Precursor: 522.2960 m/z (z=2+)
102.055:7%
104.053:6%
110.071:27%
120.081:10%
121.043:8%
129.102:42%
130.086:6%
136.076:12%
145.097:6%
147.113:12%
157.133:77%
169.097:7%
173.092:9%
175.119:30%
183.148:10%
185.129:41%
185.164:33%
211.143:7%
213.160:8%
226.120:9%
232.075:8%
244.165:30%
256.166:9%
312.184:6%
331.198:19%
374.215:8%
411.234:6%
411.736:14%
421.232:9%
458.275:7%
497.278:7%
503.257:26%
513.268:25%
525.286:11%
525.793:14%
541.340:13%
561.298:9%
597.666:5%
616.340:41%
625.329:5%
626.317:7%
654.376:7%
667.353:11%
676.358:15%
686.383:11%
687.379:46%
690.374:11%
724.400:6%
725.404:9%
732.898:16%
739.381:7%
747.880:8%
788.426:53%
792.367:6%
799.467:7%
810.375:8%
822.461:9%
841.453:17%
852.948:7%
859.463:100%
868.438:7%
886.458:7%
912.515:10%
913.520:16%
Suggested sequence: AIATAIEQAR
Est. probability: 99%
Modified residues: none | Formula: C44H78N14O15 | Monoisotopic mass: 1042.5771 Da | Source protein: UDP-N-acetylmuramoyl-L-alanyl-D-glutamate--2,6-diaminopimelate ligase (murE, B2UPL3) | Position in protein: 446-455
Fragment matches:
- y1, 175.119
- y3, 374.215
- y4, 503.257
- y5, 616.340
- y6, 687.379
- y7, 788.426
- y8, 859.463
- b2, 185.129
- b3, 256.166
- b6, 541.340
- y8-H2O, 841.453
- y8-H2O++, 421.232
- a2, 157.133
- internal AT-CO, 145.097
- internal AT, 173.092
- immonium E, 102.055

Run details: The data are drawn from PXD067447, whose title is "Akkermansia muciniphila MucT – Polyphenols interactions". The sample is from Akkermansia muciniphila ATCC BAA-835. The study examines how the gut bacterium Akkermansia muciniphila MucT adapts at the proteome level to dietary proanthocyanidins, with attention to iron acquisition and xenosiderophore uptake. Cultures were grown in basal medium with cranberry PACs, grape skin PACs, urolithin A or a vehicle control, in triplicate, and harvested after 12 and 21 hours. Conditions of this sample: strain: MucT (ATCC BAA-835); material: cells; medium: basal medium; treatment: vehicle control; time: 21 h. The protein sample was treated with trypsin for digestion. Fragmentation was carried out by HCD, with Orbitrap Exploris 480 as the instrument.